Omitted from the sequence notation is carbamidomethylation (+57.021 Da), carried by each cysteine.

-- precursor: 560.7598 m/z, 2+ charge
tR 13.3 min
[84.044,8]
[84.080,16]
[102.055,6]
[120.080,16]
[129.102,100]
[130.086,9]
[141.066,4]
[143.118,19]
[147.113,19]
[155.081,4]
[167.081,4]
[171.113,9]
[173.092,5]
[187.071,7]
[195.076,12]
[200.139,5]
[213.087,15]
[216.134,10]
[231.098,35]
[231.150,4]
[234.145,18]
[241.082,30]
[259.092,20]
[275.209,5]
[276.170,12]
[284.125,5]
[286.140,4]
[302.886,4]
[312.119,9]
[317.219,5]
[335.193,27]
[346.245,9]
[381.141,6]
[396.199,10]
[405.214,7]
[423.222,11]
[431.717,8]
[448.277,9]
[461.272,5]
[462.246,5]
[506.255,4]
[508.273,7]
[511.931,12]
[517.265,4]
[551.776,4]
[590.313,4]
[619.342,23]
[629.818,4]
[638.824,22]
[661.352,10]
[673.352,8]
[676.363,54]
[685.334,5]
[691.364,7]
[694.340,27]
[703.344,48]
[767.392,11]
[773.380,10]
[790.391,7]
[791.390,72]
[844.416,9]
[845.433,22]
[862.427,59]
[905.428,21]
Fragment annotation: 147.113 (y1 +K); 234.145 (y2 +S); 335.193 (y3 +T); 448.277 (y4 +L); 619.342 (y6 +GN); 676.363 (y7 +G); 791.390 (y8 +N[Deamidated]); 396.199 (y8^2); 862.427 (y9 +A); 431.717 (y9^2); 259.092 (b2 +EE); 129.102 (y1-H2O); 130.086 (y1-NH3); 216.134 (y2-H2O); 773.380 (y8-H2O); 844.416 (y9-H2O); 241.082 (b2-H2O); 312.119 (b3-H2O); 102.055 (a1); 231.098 (a2); 187.071 (internal-AN[Deamidated]); 84.044 (imm E-H2O); 84.080 (imm K-NH3)
Interpretation: EEAN[Deamidated]GGNLTSK
Assignment confidence: 0.99
Formula: C44H73N13O21; Monoisotopic mass: 1119.5044 Da; Intensity explained: 59%; Bond coverage: 8 of 10; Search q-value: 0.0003; Observed mass: 1119.505 Da

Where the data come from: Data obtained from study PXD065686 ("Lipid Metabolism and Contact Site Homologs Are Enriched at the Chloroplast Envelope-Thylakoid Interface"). The sample is from Lathyrus oleraceus. Peptides were generated by digestion with trypsin. Spectra from Orbitrap Eclipse.